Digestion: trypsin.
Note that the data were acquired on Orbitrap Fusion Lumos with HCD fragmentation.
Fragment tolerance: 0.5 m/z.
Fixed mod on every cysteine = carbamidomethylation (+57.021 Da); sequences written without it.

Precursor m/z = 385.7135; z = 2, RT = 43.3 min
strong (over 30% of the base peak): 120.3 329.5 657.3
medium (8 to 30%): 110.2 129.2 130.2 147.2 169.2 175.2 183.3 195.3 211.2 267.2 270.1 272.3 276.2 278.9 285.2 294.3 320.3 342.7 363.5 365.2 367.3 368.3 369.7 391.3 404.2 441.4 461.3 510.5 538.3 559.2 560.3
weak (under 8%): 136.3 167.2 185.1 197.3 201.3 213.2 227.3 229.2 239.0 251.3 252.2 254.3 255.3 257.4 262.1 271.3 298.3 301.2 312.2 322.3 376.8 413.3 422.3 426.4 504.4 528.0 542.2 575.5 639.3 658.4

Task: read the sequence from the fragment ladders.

With m/z 385.7135 and charge 2+, the precursor has a neutral mass of 769.412 Da.

From a start of water plus a proton (19.018), the y ions read from the C-terminal end:
y2 267.2: +248.2 = possibly F + T, or M(+15.99) + T (order not shown)
y3 404.2: +137.0 = H
y4 461.3: +57.1 = G
y5 560.3: +99.0 = V
y6 657.3: +97.0 = P
From the last y ion up to MH+: 113.1 = L/I

From a start of one proton (1.007), the b ions read from the N-terminal end:
b2 211.2: +210.2 = possibly L/I + P (order not shown)
b? 367.3: +156.1 = possibly R, or G + V (order not shown)
b? 504.4: +137.1 = H
From: last b ion; to: whole peptide (MH+ - H2O); difference: 248.0 = possibly F + T, or M(+15.99) + T (order not shown)

From these steps alone: LPVGH<248.2>. L is written for L/I.

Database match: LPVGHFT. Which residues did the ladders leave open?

248.2 Da is FT, whose residues add up to 248.116.
Peptide mass: 769.412 Da (calculated).

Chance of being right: 99%
Assigned peaks: 329.5 y6^2; 657.3 y6; 560.3 y5; 183.3 a2; 461.3 y4; 110.2 immonium H; 211.2 b2; 404.2 y3; 367.3 b4; 267.2 y2; 658.4 y6 13C; 504.4 b5; 542.2 y5-H2O; 639.3 y6-H2O